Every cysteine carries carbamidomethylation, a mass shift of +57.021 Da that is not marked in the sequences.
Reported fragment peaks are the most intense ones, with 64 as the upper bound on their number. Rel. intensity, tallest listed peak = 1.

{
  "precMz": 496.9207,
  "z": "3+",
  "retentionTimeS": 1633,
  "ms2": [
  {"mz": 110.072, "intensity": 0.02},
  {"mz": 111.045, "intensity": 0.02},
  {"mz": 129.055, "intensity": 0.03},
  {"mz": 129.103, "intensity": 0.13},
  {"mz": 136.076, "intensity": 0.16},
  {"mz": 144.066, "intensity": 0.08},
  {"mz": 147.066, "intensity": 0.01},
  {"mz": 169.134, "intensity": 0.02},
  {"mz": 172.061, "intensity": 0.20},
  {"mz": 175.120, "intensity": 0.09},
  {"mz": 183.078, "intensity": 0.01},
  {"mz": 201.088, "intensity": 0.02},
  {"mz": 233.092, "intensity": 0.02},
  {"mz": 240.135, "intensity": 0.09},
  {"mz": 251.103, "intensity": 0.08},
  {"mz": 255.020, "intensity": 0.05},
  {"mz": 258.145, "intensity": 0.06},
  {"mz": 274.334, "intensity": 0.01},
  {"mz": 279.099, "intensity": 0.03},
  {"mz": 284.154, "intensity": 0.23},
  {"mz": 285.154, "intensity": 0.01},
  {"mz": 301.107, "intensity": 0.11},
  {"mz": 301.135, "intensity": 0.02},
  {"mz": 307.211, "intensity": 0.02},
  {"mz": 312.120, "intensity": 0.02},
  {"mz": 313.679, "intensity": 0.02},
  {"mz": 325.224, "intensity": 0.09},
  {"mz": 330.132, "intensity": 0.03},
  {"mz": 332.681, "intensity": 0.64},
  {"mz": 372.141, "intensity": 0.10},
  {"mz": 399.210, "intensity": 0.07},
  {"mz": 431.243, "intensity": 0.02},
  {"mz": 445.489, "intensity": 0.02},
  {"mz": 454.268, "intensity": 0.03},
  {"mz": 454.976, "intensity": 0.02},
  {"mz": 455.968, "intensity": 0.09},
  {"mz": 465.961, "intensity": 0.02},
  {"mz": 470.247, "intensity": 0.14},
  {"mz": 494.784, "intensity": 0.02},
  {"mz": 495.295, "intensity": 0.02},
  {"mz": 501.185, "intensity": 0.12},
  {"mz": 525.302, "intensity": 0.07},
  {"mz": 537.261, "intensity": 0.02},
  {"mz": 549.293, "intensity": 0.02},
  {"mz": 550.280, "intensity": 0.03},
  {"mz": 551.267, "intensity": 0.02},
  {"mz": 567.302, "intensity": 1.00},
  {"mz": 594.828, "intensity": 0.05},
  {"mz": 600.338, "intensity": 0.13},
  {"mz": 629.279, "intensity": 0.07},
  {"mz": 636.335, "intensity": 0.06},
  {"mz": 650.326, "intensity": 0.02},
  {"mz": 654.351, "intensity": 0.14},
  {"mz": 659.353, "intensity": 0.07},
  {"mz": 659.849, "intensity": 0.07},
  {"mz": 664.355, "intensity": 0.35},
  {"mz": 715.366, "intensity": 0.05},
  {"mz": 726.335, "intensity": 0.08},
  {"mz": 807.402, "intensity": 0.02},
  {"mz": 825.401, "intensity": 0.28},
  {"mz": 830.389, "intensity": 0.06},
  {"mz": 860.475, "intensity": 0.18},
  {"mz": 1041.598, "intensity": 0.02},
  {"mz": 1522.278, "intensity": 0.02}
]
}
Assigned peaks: y1 +R 175.120, y3 +SH 399.210, y4 +A 470.247, y5 +P 567.302, y5^2 284.154, y6 +P 664.355, y6^2 332.681, y8 +PV 860.475, y9^2 +K 494.784, y11^2 +AE 594.828, y12^2 +E 659.353, b1 +[Acetyl]-E 172.061, b2 +E 301.107, b3 +A 372.141, b4 +E 501.185, b5 +K 629.279, b6 +P 726.335, b7 +V 825.401, y5-18 549.293, y5-17 550.280, b10-17^2 537.261, a1 144.066, int EA-18 183.078, int EA 201.088, int EK-18 240.135, int EK 258.145, int EAE-18 312.120, int KPV 325.224, int EAE 330.132, int EKPV 454.268, imm H 110.072, y12^2 13C 659.849
Peptide call: [Acetyl]-EEAEKPVPPASHR 0.99
Chemical formula: C64H101N19O22
Theoretical neutral mass: 1487.7369 Da
Protein: Epsin-3 (EPN3, Q9H201)
Location: 223-235
Protein's organism: Homo sapiens

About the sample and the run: The sample was obtained from Homo sapiens. Proteins were cut into peptides with trypsin. Fragmentation type: HCD.